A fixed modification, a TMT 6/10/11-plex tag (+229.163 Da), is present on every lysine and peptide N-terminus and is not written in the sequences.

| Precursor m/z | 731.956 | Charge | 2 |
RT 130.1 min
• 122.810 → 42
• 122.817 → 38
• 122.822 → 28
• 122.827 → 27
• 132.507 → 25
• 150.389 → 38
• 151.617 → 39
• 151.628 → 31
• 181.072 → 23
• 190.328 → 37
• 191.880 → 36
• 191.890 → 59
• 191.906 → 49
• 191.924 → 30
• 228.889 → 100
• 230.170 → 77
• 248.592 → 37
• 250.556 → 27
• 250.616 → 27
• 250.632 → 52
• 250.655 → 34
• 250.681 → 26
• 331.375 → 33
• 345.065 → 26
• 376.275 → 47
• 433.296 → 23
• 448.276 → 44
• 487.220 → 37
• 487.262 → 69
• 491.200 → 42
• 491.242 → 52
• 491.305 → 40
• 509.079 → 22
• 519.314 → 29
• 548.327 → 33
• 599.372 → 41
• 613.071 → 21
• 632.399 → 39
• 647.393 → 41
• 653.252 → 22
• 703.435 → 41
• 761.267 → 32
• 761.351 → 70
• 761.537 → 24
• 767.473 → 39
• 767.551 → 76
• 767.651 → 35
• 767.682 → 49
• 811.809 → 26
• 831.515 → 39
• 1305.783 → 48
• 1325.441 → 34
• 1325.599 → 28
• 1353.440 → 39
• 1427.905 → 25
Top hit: FAAIAIVGDK
Conf.: secure
Other contenders: none close
Modifications: only the fixed ones; Molecular formula: C63[13C]8H117N13[15N]2O17; Calculated monoisotopic mass: 1461.8961 Da; Intensity explained: 20%; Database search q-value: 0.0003; Taxon: Lacticaseibacillus rhamnosus; Precursor neutral mass: 1461.897 Da; Residues the ladder does not order: F1-A2
Matched peaks: 230.170 [whole tag] | 376.275 [y1] | 448.276 [b2] | 647.393 [y4] | 703.435 [b5] | 491.305 [y2] | 632.399 [b4] | 831.515 [y6] | 548.327 [y3] | 519.314 [b3]

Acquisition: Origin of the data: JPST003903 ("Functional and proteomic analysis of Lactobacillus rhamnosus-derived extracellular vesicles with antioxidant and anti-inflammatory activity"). Sample source (organism): Lacticaseibacillus rhamnosus. Sample conditions: strain: BS-Pro-8 (KCTC 15876BP); material: bacterial vesicles (extracellular vesicles and cell-derived vesicles, pooled); method: TMT 6-plex, nano-LC C18, Orbitrap Exploris 480; tmt channels: extracellular vesicles and cell-derived vesicles. The digesting enzyme was trypsin. The fragments were produced by HCD.